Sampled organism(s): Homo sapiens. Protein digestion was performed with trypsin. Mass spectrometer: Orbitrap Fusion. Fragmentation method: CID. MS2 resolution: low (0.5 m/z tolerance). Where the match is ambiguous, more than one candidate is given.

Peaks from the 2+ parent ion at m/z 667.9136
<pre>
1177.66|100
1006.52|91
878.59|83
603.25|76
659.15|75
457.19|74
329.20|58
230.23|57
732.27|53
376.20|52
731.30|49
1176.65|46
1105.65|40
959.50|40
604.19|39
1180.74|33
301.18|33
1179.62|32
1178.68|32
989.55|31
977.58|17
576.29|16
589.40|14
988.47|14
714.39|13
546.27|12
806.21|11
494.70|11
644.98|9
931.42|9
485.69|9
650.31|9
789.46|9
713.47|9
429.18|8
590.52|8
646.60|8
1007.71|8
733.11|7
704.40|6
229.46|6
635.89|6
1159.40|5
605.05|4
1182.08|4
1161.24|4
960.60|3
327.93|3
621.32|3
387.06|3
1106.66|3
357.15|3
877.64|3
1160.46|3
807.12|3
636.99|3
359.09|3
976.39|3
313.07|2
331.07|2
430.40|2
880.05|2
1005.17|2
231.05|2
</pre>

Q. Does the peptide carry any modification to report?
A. Yes, the following: a TMT 6/10/11-plex tag on the N-terminus, acetylation on K6 and a TMT 6/10/11-plex tag on K7.

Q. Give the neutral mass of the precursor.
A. Neutral mass = 2 × (m/z − 1.00728) = 1333.813 Da.

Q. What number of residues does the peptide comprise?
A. Residues: 7.

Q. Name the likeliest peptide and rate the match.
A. [+229.1629]-VQFQGK[+42.0106]K[+229.1629]
Reliability: confident

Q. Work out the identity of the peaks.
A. 376.20 y1; 546.27 y2; 603.25 y3; 731.30 y4; 878.59 y5; 1006.52 y6; 329.20 b1; 457.19 b2; 732.27 b4; 789.46 b5; 959.50 b6; 359.09 y1-NH3; 988.47 y6-H2O; 301.18 a1; 429.18 a2; 576.29 a3; 704.40 a4; 931.42 a6; 714.39 b4-H2O or y4-NH3; 659.15 precursor-H2O++; 733.11 b4 isotope; 960.60 b6 isotope; 1007.71 y6 isotope